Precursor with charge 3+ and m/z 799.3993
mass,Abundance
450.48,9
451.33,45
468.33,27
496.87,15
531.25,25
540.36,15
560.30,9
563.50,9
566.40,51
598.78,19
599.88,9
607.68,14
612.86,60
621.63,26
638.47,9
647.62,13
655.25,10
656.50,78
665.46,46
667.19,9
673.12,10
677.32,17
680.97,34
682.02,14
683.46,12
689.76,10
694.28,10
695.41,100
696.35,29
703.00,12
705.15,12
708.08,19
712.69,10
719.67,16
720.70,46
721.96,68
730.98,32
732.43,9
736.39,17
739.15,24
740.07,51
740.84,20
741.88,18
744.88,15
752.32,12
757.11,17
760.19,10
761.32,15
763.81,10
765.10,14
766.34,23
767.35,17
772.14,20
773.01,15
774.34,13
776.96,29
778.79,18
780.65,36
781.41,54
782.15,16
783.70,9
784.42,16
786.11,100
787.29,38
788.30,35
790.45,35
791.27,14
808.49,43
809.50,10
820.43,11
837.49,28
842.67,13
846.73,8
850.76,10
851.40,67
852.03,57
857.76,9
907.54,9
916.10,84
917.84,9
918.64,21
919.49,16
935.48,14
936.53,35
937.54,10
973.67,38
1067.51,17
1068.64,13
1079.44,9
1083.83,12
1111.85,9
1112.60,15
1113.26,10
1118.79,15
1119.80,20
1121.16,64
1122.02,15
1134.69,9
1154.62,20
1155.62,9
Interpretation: [+304.2071]-TYNHDGSYSMQIEDK[+304.2071], probability 0.99
Modifications: a TMTpro tag on the N-terminus and a TMTpro tag on K15; Chemical formula: C91[13C]14H160N22[15N]4O35S; Share of listed intensity explained: 31%; Bonds covered: 12 of 14; Specificity: one end was not made by the enzyme; Order not shown by the fragments: T1-N3
Peak annotations:
451.33	y1
496.87	b6^2
540.36	b7^2
566.40	y2
665.46	b9^2
683.46	b3
695.41	y3
696.35	y3 M+1
703.00	y9^2
730.98	b10^2
808.49	y4
809.50	y4 M+1
820.43	b4
851.40	b12^2
916.10	b13^2
935.48	b5
936.53	y5
937.54	y5 M+1
973.67	b14^2
1067.51	y6
1068.64	y6 M+1
1079.44	b7
1154.62	y7
1155.62	y7 M+1

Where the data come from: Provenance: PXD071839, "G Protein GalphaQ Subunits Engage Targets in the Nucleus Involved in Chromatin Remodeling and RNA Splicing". Sample: Homo sapiens. Proteins were subjected to digestion with trypsin. Spectra were acquired by CID fragmentation; the instrument was Orbitrap Fusion. Low-resolution MS/MS; allow 0.5 m/z on fragment masses.